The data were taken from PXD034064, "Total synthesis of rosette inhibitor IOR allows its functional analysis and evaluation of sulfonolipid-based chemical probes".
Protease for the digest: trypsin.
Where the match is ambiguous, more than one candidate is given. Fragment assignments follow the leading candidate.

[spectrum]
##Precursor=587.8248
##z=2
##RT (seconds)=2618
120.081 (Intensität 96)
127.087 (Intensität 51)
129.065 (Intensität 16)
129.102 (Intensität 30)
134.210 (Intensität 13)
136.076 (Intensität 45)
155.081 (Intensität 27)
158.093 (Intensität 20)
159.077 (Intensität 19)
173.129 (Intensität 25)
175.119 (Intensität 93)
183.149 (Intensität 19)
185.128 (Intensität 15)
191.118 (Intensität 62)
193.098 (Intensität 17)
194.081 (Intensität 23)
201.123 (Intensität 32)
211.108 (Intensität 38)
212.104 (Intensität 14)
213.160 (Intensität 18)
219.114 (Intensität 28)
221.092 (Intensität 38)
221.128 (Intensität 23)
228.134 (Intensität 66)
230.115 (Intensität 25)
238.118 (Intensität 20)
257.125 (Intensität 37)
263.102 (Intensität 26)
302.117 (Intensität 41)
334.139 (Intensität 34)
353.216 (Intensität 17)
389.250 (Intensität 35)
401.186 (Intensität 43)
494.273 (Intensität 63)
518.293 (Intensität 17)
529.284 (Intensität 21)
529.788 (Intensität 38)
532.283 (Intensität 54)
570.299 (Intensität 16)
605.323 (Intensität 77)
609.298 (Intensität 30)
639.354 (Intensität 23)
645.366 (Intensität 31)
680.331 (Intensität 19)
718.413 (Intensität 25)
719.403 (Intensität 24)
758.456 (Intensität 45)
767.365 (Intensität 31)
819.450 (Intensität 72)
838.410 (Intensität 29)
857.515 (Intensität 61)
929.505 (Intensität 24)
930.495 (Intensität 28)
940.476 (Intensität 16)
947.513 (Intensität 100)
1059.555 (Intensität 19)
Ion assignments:
y1 +R 175.119
y3 +LT 389.250
y4 +E 518.293
y5 +S 605.323
y6 +L 718.413
y7 +T 819.450
y8 +Q 947.513
b2 +VQ 228.134
y1-NH3 158.093
y8-H2O 929.505
y8-NH3 930.495
y9-H2O 2+ 529.284
b2-NH3 211.108
Peptide call: VQQTLSELTR (99%)
Mods: none | Matched intensity: 31% | Protein: Uncharacterized protein (PTSG_05429, F2UAE8) | Protein's organism: Salpingoeca rosetta | Order taken from the database: V1-Q2, L8-T9
Looks chimeric with: AFDASADGYVR/2 at m/z 586.27, with b2 219.114, b3 334.139, y4 494.273, y5 609.298, y6 680.331, y7 767.365, y8 838.410